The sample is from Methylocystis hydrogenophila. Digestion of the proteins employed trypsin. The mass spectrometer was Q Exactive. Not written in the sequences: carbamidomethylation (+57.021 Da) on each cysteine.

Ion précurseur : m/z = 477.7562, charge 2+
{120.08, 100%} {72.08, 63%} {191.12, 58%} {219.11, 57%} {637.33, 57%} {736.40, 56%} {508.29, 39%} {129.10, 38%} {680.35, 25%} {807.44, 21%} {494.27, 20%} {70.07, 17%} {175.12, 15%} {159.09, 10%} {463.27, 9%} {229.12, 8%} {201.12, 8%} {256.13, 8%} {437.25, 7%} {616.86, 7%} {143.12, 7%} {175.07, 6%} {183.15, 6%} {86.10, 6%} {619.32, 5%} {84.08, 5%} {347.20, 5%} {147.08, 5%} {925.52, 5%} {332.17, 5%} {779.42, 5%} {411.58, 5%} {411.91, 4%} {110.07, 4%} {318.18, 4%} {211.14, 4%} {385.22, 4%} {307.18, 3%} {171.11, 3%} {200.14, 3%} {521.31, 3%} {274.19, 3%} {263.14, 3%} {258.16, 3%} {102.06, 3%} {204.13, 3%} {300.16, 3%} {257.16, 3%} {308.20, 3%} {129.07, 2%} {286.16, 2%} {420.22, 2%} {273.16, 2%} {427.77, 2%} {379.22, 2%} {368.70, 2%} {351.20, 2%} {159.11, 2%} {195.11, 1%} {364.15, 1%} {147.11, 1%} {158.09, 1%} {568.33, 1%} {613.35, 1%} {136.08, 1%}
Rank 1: FAVEAYVR
Match confidence: near certain
Mods: none; Molecular formula: C45H67N11O12; Monoisotopic mass: 953.4971 Da; Share of listed intensity explained: 69%; Bonds covered: 7 of 7; Measured neutral mass: 953.498 Da
Matched peaks: 72.08 = imm(V) | 102.06 = imm(E) | 120.08 = imm(F) | 136.08 = imm(Y) | 143.12 = internal-AV-CO | 158.09 = y(1)-NH3 | 171.11 = internal-AV | 175.12 = y(1) | 191.12 = a(2) | 201.12 = internal-VE-CO | 219.11 = b(2) | 229.12 = internal-VE | 257.16 = y(2)-NH3 | 263.14 = internal-YV | 274.19 = y(2) | 300.16 = internal-AVE | 318.18 = b(3) | 364.15 = internal-EAY | 368.70 = y(6)++ | 420.22 = y(3)-NH3 | 437.25 = y(3) | 508.29 = y(4) | 619.32 = y(5)-H2O | 637.33 = y(5) | 736.40 = y(6) | 807.44 = y(7)